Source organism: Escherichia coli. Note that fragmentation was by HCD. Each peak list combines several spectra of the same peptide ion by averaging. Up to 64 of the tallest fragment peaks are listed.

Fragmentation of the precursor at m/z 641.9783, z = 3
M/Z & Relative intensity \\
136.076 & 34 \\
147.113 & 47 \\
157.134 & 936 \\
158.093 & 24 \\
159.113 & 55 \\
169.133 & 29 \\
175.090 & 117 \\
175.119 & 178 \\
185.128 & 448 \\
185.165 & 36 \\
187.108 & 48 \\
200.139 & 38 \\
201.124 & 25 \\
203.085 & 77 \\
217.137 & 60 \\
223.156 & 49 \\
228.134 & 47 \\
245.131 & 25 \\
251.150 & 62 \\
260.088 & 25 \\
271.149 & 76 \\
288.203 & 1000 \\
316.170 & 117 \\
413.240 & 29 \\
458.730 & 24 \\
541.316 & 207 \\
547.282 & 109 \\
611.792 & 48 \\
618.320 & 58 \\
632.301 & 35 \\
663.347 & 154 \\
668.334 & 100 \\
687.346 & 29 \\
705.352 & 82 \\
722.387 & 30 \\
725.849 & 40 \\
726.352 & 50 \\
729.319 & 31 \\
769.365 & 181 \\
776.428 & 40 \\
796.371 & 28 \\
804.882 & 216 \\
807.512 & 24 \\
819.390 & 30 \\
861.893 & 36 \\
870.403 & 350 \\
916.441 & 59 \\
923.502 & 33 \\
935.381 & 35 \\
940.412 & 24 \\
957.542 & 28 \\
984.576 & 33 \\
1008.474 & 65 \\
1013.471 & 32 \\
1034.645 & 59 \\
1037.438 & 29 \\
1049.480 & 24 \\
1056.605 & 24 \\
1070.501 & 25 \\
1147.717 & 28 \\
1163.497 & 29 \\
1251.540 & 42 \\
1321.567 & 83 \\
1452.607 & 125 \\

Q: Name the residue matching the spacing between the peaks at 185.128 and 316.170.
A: For a gap of 131.042, the match is methionine (M), with residue mass 131.040.

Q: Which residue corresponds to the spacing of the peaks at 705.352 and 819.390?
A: Taking the difference yields 114.038, in agreement with asparagine (N), residue mass 114.043.

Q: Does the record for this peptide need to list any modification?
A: Yes, as follows: a sodium ion in place of a proton on D6.

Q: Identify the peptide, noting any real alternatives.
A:
1) AIMASDLGLNPNSAGSDIR and a sodium ion in place of a proton (+21.982 Da), position not fixed by the fragments | 0.99

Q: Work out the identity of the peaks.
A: a(2) 157.134, y(1)-NH3 158.093, MA-CO internal 175.090, y(1) 175.119, b(2) 185.128, LN-CO internal 200.139, MA internal 203.085, IM-CO internal 217.137, LN internal 228.134, IM internal 245.131, GSD internal 260.088, y(2) 288.203, b(3) 316.170, y(9)^2 458.730, y(5) 547.282, y(6) 618.320, y(7)-H2O 687.346, y(7) 705.352, y(14)^2 725.849, y(14)^2 M+1 726.352, y(15)^2 769.365, y(16)-NH3^2 796.371, y(16)^2 804.882, y(8) 819.390, y(17)-NH3^2 861.893, y(17)^2 870.403, y(9) 916.441, b(10) 1008.474, y(10)-NH3 1013.471

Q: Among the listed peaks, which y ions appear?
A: y1, y2, y5, y6, y7, y8, y9, y14, y15, y16 and y17.

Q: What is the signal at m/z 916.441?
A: The peak at m/z 916.441 is the ion y(9), which here means the last 9 residues (PNSAGSDIR), charge 1+.

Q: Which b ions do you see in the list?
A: b2, b3 and b10.